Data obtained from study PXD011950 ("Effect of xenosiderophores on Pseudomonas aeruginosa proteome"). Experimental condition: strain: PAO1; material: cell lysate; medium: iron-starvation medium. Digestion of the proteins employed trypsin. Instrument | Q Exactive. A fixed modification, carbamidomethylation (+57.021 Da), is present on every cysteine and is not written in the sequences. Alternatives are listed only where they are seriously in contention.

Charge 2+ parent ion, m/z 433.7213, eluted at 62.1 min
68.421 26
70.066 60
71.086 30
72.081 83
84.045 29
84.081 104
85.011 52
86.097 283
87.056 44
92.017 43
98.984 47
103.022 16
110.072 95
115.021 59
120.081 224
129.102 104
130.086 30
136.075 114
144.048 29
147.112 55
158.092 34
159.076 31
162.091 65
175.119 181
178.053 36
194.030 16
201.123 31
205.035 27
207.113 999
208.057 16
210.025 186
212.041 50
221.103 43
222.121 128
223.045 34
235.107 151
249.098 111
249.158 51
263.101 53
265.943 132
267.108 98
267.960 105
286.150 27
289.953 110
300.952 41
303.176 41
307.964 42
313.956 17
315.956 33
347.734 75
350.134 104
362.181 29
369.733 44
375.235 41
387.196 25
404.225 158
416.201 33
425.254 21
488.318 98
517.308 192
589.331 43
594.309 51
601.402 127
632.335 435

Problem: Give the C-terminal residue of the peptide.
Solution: Arginine, R.

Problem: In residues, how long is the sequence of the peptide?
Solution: 7 residues long.

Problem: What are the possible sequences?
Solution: SFDLTQR [99%]

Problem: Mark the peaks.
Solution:
a_2	207.113
y_5	632.335
Imm-L/I	86.097
Imm-F	120.081
y_4	517.308
y_1	175.119
y_3	404.225
b_2	235.107
b_3	350.134
int. FD	263.101
y_2	303.176
y_1-NH3	158.092
Imm-Q-NH3	84.045
y_2-NH3	286.150
y_3-NH3	387.196